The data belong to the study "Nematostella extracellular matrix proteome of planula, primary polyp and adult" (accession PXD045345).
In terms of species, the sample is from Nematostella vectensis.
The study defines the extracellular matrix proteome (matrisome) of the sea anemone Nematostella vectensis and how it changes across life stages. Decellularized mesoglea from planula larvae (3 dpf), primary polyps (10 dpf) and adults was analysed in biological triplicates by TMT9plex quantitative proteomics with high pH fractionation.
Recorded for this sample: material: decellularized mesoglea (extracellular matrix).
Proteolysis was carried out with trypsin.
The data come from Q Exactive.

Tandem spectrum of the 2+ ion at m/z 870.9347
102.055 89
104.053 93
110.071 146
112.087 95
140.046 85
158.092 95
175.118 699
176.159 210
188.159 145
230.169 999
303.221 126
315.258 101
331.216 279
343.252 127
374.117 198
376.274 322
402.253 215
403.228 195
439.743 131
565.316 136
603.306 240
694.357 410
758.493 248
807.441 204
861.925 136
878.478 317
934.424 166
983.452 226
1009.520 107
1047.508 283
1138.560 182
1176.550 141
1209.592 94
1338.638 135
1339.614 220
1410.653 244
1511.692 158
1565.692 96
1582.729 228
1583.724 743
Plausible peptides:
1. (+229.16)-TAYEIAMEAEVER [99%]
PTMs: a TMT 6/10/11-plex tag on the N-terminus; Formula: C72[13C]4H122N17[15N]O26S; Precursor error: -3.1 ppm; Matched intensity: 65%; Organism: Nematostella vectensis; Precursor neutral mass: 1739.855 Da; Stretches of unproven order: V11-E12
What each peak is:
* 175.118 = y1
* 403.228 = y3
* 603.306 = y5
* 934.424 = y8
* 1047.508 = y9
* 1176.550 = y10
* 1339.614 = y11
* 1410.653 = y12
* 331.216 = b1
* 402.253 = b2
* 565.316 = b3
* 694.357 = b4
* 807.441 = b5
* 878.478 = b6
* 1009.520 = b7
* 1138.560 = b8
* 1209.592 = b9
* 1338.638 = b10
* 158.092 = y1-NH3
* 303.221 = a1
* 861.925 = prec-H2O++
* 102.055 = immonium E
* 104.053 = immonium M
* 112.087 = immonium R-NH3
* 230.169 = cleaved tag